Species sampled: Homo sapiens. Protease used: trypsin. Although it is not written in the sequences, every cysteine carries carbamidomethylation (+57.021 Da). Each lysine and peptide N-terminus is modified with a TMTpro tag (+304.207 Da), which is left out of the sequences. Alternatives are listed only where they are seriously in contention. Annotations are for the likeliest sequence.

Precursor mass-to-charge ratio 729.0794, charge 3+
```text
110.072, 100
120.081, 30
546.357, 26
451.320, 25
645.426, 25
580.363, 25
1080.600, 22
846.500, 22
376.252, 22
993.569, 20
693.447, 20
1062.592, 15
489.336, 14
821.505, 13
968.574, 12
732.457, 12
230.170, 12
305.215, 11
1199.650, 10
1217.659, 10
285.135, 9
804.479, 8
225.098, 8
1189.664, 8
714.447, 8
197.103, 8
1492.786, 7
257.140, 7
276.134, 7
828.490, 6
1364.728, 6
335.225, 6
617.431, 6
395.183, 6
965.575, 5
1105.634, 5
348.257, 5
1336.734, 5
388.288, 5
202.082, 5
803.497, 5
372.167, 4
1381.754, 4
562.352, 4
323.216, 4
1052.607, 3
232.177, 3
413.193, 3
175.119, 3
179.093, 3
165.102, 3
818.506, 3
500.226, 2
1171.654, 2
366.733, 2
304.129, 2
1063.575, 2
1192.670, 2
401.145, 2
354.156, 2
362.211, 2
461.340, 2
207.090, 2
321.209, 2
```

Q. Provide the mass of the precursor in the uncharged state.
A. 2184.216 Da, calculated as (m/z − 1.00728) × 3.

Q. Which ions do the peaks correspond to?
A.
- imm(H), 110.072
- imm(F), 120.081
- int SH-CO, 197.103
- int SN, 202.082
- int SH, 225.098
- int HF-CO, 257.140
- int FQ, 276.134
- int HF, 285.135
- tag ion, 305.215
- a1, 348.257
- int FSH-H2O, 354.156
- int FSH, 372.167
- b1, 376.252
- int HFQ, 413.193
- y1, 451.320
- a2, 461.340
- b2, 489.336
- int SHFQ, 500.226
- b3, 546.357
- y2-H2O, 562.352
- y2, 580.363
- a4, 617.431
- b4, 645.426
- y3, 693.447
- b5-H2O, 714.447
- b5, 732.457
- y4-H2O, 803.497
- y4-NH3, 804.479
- a6, 818.506
- y4, 821.505
- b6-H2O, 828.490
- b6, 846.500
- a7, 965.575
- y5, 968.574
- b7, 993.569
- a8, 1052.607
- b8-H2O, 1062.592
- b8-NH3, 1063.575
- b8, 1080.600
- y6, 1105.634
- a9, 1189.664
- y7, 1192.670
- b9-H2O, 1199.650
- b9, 1217.659
- a10, 1336.734
- b10, 1364.728
- b11, 1492.786

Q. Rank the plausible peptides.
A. ALGVSNFSHFQIEK (confidence 99%)

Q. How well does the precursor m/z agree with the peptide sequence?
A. We calculate m/z 729.0802, so the error is -1.1 ppm.